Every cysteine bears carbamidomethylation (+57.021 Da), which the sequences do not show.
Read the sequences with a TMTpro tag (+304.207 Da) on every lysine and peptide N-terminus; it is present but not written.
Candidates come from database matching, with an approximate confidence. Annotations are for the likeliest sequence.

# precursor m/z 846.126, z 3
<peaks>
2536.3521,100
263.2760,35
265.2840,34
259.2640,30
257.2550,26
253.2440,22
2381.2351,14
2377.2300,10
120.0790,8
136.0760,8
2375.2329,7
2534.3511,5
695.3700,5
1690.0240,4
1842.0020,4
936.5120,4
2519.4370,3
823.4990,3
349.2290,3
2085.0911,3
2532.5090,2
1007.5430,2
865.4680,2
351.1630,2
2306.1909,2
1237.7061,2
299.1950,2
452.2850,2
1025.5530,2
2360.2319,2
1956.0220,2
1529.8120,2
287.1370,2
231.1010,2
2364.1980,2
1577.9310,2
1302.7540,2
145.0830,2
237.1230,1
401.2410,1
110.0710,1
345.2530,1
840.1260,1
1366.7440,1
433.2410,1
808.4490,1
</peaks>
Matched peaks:
* 823.4990 = y4
* 1025.5530 = y6
* 1237.7061 = y8
* 1366.7440 = y9
* 1529.8120 = y10
* 1842.0020 = y14
* 2085.0911 = y16
* 452.2850 = b1
* 695.3700 = b3
* 808.4490 = b4
* 865.4680 = b5
* 936.5120 = b6
* 1007.5430 = b7
* 840.1260 = p-H2O^3+
* 2536.3521 = p
* 120.0790 = imm(F)
* 136.0760 = imm(Y)
Shortlist:
* FQDLGAAYEVLSDSEKR, probability 90%
PTMs: only the fixed ones
Elemental formula: C100[13C]14H180N24[15N]4O36
Calculated monoisotopic mass: 2535.3466 Da
Matched intensity: 40%
Cleavages seen: 10 of 16
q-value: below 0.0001
Neutral mass: 2535.356 Da
Residues the ladder does not order: Q2-D3, V10-L11, S12-D13, S14-R17

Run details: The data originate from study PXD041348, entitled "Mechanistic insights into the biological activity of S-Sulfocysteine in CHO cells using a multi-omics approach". The sample was prepared from Cricetulus griseus. Recorded for this sample: run type: fraction series; strain: CHO-K1 GS; material: cells; extract: tryptic peptides, high pH reversed-phase fraction; fraction: fraction 3. Proteins were proteolysed with trypsin. Recorded on timsTOF Pro.